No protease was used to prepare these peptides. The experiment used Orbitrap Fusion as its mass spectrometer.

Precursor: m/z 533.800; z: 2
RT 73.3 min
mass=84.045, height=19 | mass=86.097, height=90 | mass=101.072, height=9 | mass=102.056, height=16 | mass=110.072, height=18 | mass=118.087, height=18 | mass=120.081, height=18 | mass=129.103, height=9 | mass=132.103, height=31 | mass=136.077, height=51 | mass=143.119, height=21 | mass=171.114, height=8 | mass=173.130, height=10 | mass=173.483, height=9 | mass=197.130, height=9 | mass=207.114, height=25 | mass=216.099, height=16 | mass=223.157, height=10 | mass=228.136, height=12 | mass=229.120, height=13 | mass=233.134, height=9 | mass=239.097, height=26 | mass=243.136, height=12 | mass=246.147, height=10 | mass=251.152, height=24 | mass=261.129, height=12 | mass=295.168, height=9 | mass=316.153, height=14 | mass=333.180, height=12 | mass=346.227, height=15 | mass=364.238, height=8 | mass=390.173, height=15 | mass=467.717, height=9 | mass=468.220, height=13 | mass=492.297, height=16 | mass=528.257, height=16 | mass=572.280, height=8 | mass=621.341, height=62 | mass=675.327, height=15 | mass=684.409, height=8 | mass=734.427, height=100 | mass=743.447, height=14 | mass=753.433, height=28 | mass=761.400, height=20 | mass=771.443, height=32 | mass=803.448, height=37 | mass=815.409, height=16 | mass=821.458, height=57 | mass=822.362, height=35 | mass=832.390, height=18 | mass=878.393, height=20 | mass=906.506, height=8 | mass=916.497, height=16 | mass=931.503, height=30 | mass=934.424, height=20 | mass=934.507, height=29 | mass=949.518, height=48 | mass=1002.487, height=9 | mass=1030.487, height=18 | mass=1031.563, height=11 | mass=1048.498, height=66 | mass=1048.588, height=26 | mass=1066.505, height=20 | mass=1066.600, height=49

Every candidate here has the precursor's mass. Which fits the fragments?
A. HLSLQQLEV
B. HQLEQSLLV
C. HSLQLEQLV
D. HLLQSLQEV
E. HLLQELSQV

Choose E, HLLQELSQV.

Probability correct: 99%
Fragment ions: {"734.427": "b6", "86.097": "imm L/I", "621.341": "b5", "821.458": "b7", "1066.600": "parent", "949.518": "b8", "803.448": "b7-H2O", "931.503": "b8-H2O", "251.152": "b2", "84.045": "imm E-H2O", "118.087": "y1", "110.072": "imm H", "492.297": "b4", "216.099": "int. SQ", "102.056": "imm E", "346.227": "b3-H2O", "316.153": "y3-NH3", "229.120": "y2-NH3", "243.136": "int. EL", "333.180": "y3", "228.136": "y2-H2O", "246.147": "y2", "223.157": "a2", "101.072": "imm Q", "364.238": "b3"}